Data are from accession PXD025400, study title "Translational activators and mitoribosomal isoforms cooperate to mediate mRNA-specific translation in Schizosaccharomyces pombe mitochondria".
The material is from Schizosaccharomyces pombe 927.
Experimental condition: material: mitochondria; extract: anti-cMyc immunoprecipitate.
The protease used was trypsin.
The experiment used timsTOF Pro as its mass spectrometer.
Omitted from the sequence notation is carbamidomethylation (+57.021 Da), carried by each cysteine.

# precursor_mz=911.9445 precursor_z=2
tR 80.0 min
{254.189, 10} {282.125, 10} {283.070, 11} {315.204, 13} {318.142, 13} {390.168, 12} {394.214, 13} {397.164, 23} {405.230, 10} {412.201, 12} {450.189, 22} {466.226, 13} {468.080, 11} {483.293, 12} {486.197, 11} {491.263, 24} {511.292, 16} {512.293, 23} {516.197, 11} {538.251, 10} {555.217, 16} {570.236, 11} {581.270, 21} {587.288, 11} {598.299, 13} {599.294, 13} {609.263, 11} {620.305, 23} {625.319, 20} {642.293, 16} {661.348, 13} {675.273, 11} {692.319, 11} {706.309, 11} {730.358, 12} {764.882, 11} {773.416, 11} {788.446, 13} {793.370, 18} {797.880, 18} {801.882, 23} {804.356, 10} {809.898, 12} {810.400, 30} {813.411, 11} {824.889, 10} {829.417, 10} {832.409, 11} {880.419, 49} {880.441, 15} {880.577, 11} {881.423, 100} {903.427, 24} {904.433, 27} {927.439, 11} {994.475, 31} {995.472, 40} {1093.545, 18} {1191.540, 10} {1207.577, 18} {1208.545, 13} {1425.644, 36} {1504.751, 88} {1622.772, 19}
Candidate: GFNPSLNVNPYESWAK
How sure: 0.99
PTMs: none | Chemical formula: C84H119N21O25 | Error: +3.2 ppm | Backbone bonds with an ion: 8 of 15 | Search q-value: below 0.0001 | Organism: Schizosaccharomyces pombe | Observed mass: 1821.874 Da
Fragment annotation: 390.168 int PYE, 486.197 b5-NH3, 491.263 y4, 511.292 int PSLNV, 598.299 b6-H2O, 599.294 b6-NH3, 620.305 y5, 730.358 b7, 809.898 y14++, 829.417 b8, 880.419 y7, 903.427 precursor-NH3++, 994.475 y8, 1093.545 y9, 1207.577 y10, 1504.751 y13